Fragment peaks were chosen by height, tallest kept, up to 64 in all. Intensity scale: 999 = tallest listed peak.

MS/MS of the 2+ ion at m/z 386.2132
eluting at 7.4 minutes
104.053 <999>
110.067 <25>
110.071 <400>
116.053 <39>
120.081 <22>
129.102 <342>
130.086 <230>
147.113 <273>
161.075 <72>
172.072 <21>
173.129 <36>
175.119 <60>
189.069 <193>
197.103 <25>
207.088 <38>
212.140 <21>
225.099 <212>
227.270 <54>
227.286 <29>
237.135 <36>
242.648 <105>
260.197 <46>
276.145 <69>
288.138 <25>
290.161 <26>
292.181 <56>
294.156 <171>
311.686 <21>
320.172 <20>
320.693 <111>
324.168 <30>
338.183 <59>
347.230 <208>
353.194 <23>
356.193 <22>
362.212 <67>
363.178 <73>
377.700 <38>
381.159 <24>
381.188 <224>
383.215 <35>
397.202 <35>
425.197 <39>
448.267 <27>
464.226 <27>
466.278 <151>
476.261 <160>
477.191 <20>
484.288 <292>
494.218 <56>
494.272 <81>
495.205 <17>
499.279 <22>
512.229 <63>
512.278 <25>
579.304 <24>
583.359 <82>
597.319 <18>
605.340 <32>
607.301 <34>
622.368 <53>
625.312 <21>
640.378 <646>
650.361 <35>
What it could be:
- MGVHSLK: confident, 99%
Modified residues: none; Chemical formula: C33H58N10O9S; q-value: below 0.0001; Observed mass: 770.412 Da; Residues whose order the peaks leave open: none
Annotation: 147.113 [y1], 260.197 [y2], 347.230 [y3], 484.288 [y4], 242.648 [y4++], 583.359 [y5], 292.181 [y5++], 640.378 [y6], 320.693 [y6++], 189.069 [b2], 288.138 [b3], 425.197 [b4], 512.229 [b5], 625.312 [b6], 129.102 [y1-H2O], 130.086 [y1-NH3], 466.278 [y4-H2O], 622.368 [y6-H2O], 311.686 [y6-H2O++], 494.218 [b5-H2O], 607.301 [b6-H2O], 161.075 [a2], 397.202 [a4], 597.319 [a6], 377.700 [parent-NH3++], 197.103 [int(HS-CO)], 207.088 [int(HS-H2O)], 225.099 [int(HS)], 237.135 [int(VH)], 294.156 [int(GVH)], 320.172 [int(HSL-H2O)], 324.168 [int(VHS)], 338.183 [int(HSL)], 381.188 [int(GVHS)], 104.053 [Imm-M], 110.071 [Imm-H]

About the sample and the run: Digestion was done with trypsin. Spectra were acquired by HCD fragmentation.